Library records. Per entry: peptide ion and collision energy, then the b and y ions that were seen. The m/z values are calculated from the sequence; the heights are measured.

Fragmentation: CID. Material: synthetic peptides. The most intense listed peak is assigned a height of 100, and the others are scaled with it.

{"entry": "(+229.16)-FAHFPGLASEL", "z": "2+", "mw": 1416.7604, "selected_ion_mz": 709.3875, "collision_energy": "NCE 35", "peaks": [[348.177,2,"y3"],[377.239,5,"b1"],[415.232,2,"b5++"],[419.214,1,"y4"],[443.742,15,"b6++"],[448.276,5,"b2"],[500.284,35,"b7++"],[532.298,1,"y5"],[535.803,58,"b8++"],[579.319,15,"b9++"],[585.335,34,"b3"],[589.319,1,"y6"],[643.840,100,"b10++"],[686.372,59,"y7"],[732.403,70,"b4"],[829.456,2,"b5"],[833.440,13,"y8"],[886.477,3,"b6"],[970.499,2,"y9"],[999.561,8,"b7"],[1041.536,2,"y10"],[1070.599,4,"b8"],[1157.630,1,"b9"]]}

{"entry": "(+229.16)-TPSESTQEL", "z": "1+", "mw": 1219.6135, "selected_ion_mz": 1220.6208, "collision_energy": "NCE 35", "peaks": [[515.303,5,"b3"],[577.283,2,"y5"],[644.345,30,"b4"],[706.325,2,"y6"],[731.377,20,"b5"],[832.425,19,"b6"],[890.410,64,"y8"],[960.484,48,"b7"],[1089.526,100,"b8"]]}

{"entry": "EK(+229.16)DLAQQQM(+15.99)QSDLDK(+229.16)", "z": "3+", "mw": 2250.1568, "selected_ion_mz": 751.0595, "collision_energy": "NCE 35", "peaks": [[376.276,63,"y1"],[393.732,2,"b5++"],[403.727,5,"y5++"],[457.761,5,"b6++"],[467.756,5,"y6++"],[487.308,12,"b2"],[491.303,99,"y2"],[521.790,11,"b7++"],[541.273,23,"y7++"],[585.819,20,"b8++"],[602.335,14,"b3"],[604.387,54,"y3"],[605.303,40,"y8++"],[659.337,45,"b9++"],[669.332,37,"y9++"],[715.419,39,"b4"],[719.414,100,"y4"],[723.366,73,"b10++"],[733.361,64,"y10++"],[766.882,24,"b11++"],[768.880,33,"y11++"],[786.456,45,"b5"],[806.446,96,"y5"],[824.396,44,"b12++"],[825.422,24,"y12++"],[880.938,65,"b13++"],[882.935,5,"y13++"],[914.514,46,"b6"],[934.504,38,"y6"],[938.451,47,"b14++"],[1042.573,26,"b7"],[1081.540,30,"y7"],[1170.632,15,"b8"],[1209.598,11,"y8"],[1317.667,4,"b9"],[1337.657,3,"y9"]]}

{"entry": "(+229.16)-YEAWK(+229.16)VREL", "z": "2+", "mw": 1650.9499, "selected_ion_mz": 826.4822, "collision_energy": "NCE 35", "peaks": [[393.234,20,"b1"],[417.246,9,"y3"],[516.314,9,"y4"],[522.276,45,"b2"],[530.329,2,"y6++"],[565.848,24,"y7++"],[568.829,9,"b5++"],[593.313,19,"b3"],[618.363,13,"b6++"],[630.369,5,"y8++"],[696.414,71,"b7++"],[760.935,100,"b8++"],[779.393,12,"b4"],[873.572,18,"y5"],[1059.651,25,"y6"],[1130.688,49,"y7"],[1136.651,14,"b5"],[1235.719,9,"b6"],[1259.731,24,"y8"]]}

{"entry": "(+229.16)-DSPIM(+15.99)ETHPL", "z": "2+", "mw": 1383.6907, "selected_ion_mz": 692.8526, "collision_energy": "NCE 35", "peaks": [[229.155,20,"y2"],[345.197,10,"b1"],[366.214,7,"y3"],[432.229,7,"b2"],[467.261,13,"y4"],[529.282,3,"b3"],[578.779,100,"b8++"],[596.304,7,"y5"],[627.305,17,"b9++"],[642.366,30,"b4"],[743.339,3,"y6"],[789.401,17,"b5"],[918.444,33,"b6"],[953.476,10,"y8"],[1019.492,53,"b7"],[1040.508,7,"y9"],[1156.551,37,"b8"]]}

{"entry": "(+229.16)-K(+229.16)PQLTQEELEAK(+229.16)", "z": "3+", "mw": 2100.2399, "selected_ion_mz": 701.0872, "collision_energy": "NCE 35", "peaks": [[294.218,9,"b1++"],[342.744,1,"b2++"],[376.276,26,"y1"],[406.773,13,"b3++"],[447.313,64,"y2"],[463.315,17,"b4++"],[513.839,30,"b5++"],[576.355,63,"y3"],[577.869,52,"b6++"],[587.428,40,"b1"],[588.819,6,"y8++"],[642.390,70,"b7++"],[684.481,3,"b2"],[689.440,52,"y4"],[706.911,60,"b8++"],[757.917,18,"y11++"],[763.453,56,"b9++"],[812.539,5,"b3"],[818.482,31,"y5"],[827.974,100,"b10++"],[863.493,28,"b11++"],[925.624,10,"b4"],[947.525,20,"y6"],[1026.671,9,"b5"],[1075.583,8,"y7"],[1154.730,3,"b6"],[1176.631,10,"y8"],[1289.715,2,"y9"],[1412.815,2,"b8"],[1514.826,7,"y11"]]}

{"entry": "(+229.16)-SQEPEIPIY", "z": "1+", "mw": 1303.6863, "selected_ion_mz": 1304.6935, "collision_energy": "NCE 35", "peaks": [[445.261,3,"b2"],[574.303,23,"b3"],[671.356,2,"b4"],[731.397,1,"y6"],[800.399,61,"b5"],[913.483,100,"b6"],[1010.536,5,"b7"],[1123.620,29,"b8"]]}

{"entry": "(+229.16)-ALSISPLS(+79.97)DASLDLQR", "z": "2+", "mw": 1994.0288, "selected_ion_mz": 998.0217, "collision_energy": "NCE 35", "peaks": [[301.207,8,"b1"],[303.178,2,"y2"],[414.291,23,"b2"],[416.262,33,"y3"],[459.238,8,"y8++"],[501.323,33,"b3"],[531.289,14,"y4"],[542.737,5,"y9++"],[599.279,8,"y10++"],[614.407,41,"b4"],[644.373,26,"y5"],[647.806,9,"y11++"],[691.322,6,"y12++"],[701.440,73,"b5"],[731.405,19,"y6"],[747.864,9,"y13++"],[791.380,17,"y14++"],[798.492,25,"b6"],[802.442,100,"y7"],[847.922,26,"y15++"],[911.576,43,"b7"],[917.469,82,"y8"],[1078.575,7,"b8"],[1084.467,14,"y9"],[1193.602,26,"b9"],[1197.551,36,"y10"],[1264.639,8,"b10"],[1294.604,25,"y11"],[1351.671,9,"b11"],[1381.636,26,"y12"],[1464.755,8,"b12"],[1494.720,5,"y13"],[1579.782,17,"b13"],[1581.752,11,"y14"],[1692.866,4,"b14"],[1694.836,5,"y15"],[1820.924,10,"b15"]]}

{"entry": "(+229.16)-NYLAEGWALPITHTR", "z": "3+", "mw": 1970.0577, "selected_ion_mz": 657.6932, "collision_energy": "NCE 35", "peaks": [[276.167,1,"y2"],[344.213,2,"b1"],[413.226,3,"y3"],[419.251,8,"y7++"],[454.769,3,"y8++"],[507.276,2,"b2"],[514.273,11,"y4"],[547.809,3,"y9++"],[620.361,11,"b3"],[627.357,7,"y5"],[640.841,6,"y11++"],[676.359,1,"y12++"],[691.398,10,"b4"],[724.410,100,"y6"],[732.902,1,"y13++"],[814.433,1,"y14++"],[820.440,14,"b5"],[837.494,16,"y7"],[848.456,2,"b13++"],[877.462,28,"b6"],[898.980,4,"b14++"],[908.531,22,"y8"],[1063.541,4,"b7"],[1134.578,13,"b8"],[1247.662,9,"b9"]]}